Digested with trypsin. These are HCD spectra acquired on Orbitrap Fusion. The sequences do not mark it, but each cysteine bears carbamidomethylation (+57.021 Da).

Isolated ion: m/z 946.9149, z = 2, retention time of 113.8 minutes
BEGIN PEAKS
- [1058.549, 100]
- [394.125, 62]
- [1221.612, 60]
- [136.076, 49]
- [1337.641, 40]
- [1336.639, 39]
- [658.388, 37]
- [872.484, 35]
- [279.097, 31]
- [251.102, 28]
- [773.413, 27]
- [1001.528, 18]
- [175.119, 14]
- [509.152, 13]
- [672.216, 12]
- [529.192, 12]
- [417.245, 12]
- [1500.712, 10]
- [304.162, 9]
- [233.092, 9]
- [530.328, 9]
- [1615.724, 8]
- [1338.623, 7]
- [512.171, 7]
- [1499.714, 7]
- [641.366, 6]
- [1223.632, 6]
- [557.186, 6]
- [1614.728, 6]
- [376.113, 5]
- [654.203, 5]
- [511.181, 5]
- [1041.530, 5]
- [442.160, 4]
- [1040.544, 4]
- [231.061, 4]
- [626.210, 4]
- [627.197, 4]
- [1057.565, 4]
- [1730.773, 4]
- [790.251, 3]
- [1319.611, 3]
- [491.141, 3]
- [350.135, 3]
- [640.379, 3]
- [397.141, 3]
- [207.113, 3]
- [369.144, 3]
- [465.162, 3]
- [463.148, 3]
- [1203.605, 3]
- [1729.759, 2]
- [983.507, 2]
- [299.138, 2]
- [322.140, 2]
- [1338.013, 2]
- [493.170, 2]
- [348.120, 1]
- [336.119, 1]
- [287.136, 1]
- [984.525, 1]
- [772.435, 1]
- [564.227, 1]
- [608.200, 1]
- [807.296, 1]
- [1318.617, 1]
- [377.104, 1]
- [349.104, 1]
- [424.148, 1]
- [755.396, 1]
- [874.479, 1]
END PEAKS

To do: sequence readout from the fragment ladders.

Neutral mass 1891.815 Da (precursor m/z 946.9149, 2+).

y ions, from the C-terminus, starting at water plus a proton (19.018):
y1 175.119: +156.101 = R
y2 304.162: +129.043 = E
y3 417.245: +113.083 = L/I
y4 530.328: +113.083 = L/I
y5 658.388: +128.060 = Q
y6 773.413: +115.025 = a gap consistent with D
y7 872.484: +99.071 = V
y8 1001.528: +129.044 = E
y9 1058.549: +57.021 = G
y10 1221.612: +163.063 = Y
y11 1336.639: +115.027 = D
y12 1499.714: +163.075 = Y
y13 1614.728: +115.014 = D
y14 1729.759: +115.031 = D
MH+ minus the last y ion: 163.06 = Y

Here is the b series, read from the N-terminus and starting from a proton (1.007):
b2 279.097: +278.090 = a gap, perhaps D + Y, or F + M, or M + M(+15.99)
b3 394.125: +115.028 = D
b4 557.186: +163.061 = Y
b5 672.216: +115.030 = D

From these steps alone: YDDYDYGEV(115.025 Da)QLLER. Read L as L or I.

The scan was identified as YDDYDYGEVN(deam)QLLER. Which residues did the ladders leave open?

N(deam) weighs 115.027, for the gap of 115.025.
The whole peptide comes to 1891.811 Da, against 1891.815 measured.

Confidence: almost certain, 99%
What each peak is: 136.076 is imm. Y, 175.119 is y1, 231.061 is internal-DD, 251.102 is a2, 279.097 is b2, 287.136 is y2-17, 304.162 is y2, 336.119 is internal-DYG, 350.135 is internal-YGE, 376.113 is b3-18, 394.125 is b3, 417.245 is y3, 442.160 is internal-YDY, 465.162 is internal-DYGE, 509.152 is internal-DDYD, 529.192 is a4, 530.328 is y4, 557.186 is b4, 640.379 is y5-18, 641.366 is y5-17, 654.203 is b5-18, 658.388 is y5, 672.216 is b5, 773.413 is y6, 872.484 is y7, 983.507 is y8-18, 1001.528 is y8, 1040.544 is y9-18, 1041.530 is y9-17, 1058.549 is y9, 1203.605 is y10-18, 1221.612 is y10, 1318.617 is y11-18, 1319.611 is y11-17, 1336.639 is y11, 1337.641 is y11 isotope, 1499.714 is y12, 1500.712 is y12 isotope, 1614.728 is y13, 1615.724 is y13 isotope, 1729.759 is y14, 1730.773 is y14 isotope